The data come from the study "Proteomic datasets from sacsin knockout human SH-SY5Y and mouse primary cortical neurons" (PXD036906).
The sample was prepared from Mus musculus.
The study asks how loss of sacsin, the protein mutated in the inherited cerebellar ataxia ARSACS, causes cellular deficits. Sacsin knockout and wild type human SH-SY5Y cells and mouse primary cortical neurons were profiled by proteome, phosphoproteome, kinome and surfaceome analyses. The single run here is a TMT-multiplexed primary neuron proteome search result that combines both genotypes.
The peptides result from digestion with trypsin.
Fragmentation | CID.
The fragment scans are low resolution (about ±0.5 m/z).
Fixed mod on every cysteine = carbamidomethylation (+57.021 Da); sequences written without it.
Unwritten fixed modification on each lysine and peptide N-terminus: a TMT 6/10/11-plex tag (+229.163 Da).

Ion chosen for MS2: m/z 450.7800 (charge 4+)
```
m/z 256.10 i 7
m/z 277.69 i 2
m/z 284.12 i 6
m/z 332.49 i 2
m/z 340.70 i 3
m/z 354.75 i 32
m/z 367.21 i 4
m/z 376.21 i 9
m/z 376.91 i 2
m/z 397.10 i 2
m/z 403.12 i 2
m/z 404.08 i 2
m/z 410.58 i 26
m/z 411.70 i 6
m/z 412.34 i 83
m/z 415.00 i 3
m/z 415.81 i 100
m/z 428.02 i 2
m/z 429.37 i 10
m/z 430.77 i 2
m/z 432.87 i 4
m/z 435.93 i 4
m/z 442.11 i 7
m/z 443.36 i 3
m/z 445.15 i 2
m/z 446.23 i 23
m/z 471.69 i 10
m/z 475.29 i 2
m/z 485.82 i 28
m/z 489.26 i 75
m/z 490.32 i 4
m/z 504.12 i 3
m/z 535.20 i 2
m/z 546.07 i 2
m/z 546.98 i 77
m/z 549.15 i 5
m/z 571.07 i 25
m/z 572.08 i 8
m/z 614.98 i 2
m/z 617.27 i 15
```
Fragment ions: 376.21 is y1 +K; 415.81 is y3++ +PK; 489.26 is y4++ +F; 546.98 is y5++ +D; 410.58 is y6+++ +H; 442.11 is b2 +VL; 571.07 is b3 +E; 354.75 is b4++ +H; 412.34 is b5++ +D; 485.82 is b6++ +F; 446.23 is p-H2O++++; 572.08 is b3 isotope
Putative peptide: VLEHDFPKK
Confidence: confident
Modified residues: only the fixed ones; Precursor error: -0.3 ppm; Intensity explained: 81%; Cleavages seen: 6 of 8; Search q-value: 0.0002; Protein: FERM domain-containing protein 4A (Frmd4a, Q8BIE6); Residues: 66-74; Organism: Mus musculus; Neutral mass: 1799.091 Da; Residues the ladder does not order: V1-L2, P7-K8